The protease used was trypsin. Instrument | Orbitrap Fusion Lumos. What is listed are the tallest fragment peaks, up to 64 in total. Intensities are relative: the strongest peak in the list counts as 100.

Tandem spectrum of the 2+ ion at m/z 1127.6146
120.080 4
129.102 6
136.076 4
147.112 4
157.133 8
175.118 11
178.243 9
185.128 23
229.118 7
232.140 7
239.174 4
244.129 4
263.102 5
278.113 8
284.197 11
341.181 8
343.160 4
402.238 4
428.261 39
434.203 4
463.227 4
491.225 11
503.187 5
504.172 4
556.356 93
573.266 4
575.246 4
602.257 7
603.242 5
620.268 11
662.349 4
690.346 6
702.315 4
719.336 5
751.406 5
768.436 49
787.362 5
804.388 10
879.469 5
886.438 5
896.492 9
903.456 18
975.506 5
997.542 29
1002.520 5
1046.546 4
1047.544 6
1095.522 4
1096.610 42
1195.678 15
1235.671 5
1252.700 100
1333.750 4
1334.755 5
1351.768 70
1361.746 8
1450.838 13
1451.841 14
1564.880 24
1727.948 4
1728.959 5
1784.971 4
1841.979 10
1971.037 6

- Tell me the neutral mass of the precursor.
  (m/z − 1.00728) × 2 = 2253.215 Da.

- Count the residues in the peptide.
  Residue count: 22.

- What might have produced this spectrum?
  ALVEGGYNVVGVVTQPDKPVGR
Reliability: 0.99
Close rivals: none in contention

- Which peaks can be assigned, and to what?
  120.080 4 ?
129.102 6 ?
136.076 4 Imm-Y
147.112 4 ?
157.133 8 a2
175.118 11 y1
178.243 9 ?
185.128 23 b2
229.118 7 internal VE
232.140 7 y2
239.174 4 ?
244.129 4 internal DK
263.102 5 ?
278.113 8 internal YN
284.197 11 b3
341.181 8 internal PDK
343.160 4 internal VEGG
402.238 4 ?
428.261 39 y4
434.203 4 internal GYNV
463.227 4 ?
491.225 11 ?
503.187 5 ?
504.172 4 ?
556.356 93 y5
573.266 4 ?
575.246 4 ?
602.257 7 ?
603.242 5 ?
620.268 11 ?
662.349 4 a7
690.346 6 b7
702.315 4 ?
719.336 5 ?
751.406 5 y7-NH3
768.436 49 y7
787.362 5 b8-NH3
804.388 10 b8
879.469 5 y8-NH3
886.438 5 b9-NH3
896.492 9 y8
903.456 18 b9
975.506 5 ?
997.542 29 y9
1002.520 5 b10
1046.546 4 ?
1047.544 6 ?
1095.522 4 ?
1096.610 42 y10
1195.678 15 y11
1235.671 5 y12-NH3
1252.700 100 y12
1333.750 4 y13-H2O
1334.755 5 y13-H2O iso1
1351.768 70 y13
1361.746 8 ?
1450.838 13 y14
1451.841 14 y14 iso1
1564.880 24 y15
1727.948 4 y16
1728.959 5 y16 iso1
1784.971 4 y17
1841.979 10 y18
1971.037 6 y19

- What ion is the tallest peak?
  m/z 1252.700 is identified as y12, representing the last 12 residues (GVVTQPDKPVGR), charge 1+.